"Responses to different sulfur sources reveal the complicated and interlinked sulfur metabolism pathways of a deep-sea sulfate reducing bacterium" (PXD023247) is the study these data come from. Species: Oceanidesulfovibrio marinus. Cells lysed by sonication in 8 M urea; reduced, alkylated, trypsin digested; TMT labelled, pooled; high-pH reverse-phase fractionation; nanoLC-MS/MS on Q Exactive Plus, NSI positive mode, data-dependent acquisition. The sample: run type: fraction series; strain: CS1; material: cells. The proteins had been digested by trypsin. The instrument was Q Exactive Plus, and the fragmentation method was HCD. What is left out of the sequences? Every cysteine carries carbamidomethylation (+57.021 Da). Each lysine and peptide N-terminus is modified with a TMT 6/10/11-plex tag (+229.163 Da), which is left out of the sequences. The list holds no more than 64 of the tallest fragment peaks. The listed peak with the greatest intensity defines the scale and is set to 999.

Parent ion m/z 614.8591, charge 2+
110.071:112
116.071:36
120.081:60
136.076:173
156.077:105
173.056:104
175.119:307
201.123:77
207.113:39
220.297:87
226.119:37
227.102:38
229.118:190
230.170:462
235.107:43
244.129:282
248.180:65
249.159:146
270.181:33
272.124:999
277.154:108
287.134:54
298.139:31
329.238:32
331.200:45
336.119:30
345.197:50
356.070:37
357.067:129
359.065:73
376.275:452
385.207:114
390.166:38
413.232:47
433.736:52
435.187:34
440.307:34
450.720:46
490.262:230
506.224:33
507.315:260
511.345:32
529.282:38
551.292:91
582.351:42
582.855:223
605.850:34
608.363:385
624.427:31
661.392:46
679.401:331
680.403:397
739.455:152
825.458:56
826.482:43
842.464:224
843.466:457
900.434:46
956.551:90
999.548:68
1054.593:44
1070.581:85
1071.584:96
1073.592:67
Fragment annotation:
m/z 175.12: y1
m/z 490.26: y4
m/z 440.31: b2
m/z 511.35: b3
m/z 624.43: b4
m/z 739.46: b5
m/z 826.48: b6
m/z 1054.59: b8
m/z 287.13: y2-NH3
m/z 605.85: parent-H2O++
m/z 230.17: tag ion
Suggested sequence: PLALDSVER [leaning, 75%]
Precursor neutral mass: 1227.704 Da